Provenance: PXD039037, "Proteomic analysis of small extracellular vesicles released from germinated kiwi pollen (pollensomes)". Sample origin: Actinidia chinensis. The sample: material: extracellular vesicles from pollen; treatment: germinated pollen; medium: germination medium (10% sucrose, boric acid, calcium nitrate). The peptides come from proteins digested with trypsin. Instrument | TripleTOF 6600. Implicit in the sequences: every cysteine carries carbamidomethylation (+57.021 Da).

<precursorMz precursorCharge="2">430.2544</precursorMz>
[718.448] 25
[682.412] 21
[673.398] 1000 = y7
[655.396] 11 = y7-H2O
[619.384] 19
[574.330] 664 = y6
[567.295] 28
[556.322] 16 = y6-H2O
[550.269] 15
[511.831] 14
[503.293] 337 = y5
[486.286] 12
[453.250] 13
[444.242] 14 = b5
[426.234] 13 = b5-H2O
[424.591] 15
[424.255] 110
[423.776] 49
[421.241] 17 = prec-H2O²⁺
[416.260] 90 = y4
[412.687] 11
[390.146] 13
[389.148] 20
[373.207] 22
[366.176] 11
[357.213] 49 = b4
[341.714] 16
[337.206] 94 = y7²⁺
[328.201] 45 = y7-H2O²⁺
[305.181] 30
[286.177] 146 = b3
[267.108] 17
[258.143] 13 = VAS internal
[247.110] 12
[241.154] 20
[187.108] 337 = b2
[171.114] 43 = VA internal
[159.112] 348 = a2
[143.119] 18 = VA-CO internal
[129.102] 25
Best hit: SVVASGLAR
Confidence: 99%
Modified residues: none | Calculated monoisotopic mass: 858.4923 Da | Error: +2.2 ppm | Intensity explained: 86% | Backbone bonds with an ion: 4 of 8 | Measured neutral mass: 858.494 Da | Order taken from the database: S1-V2, G6-R9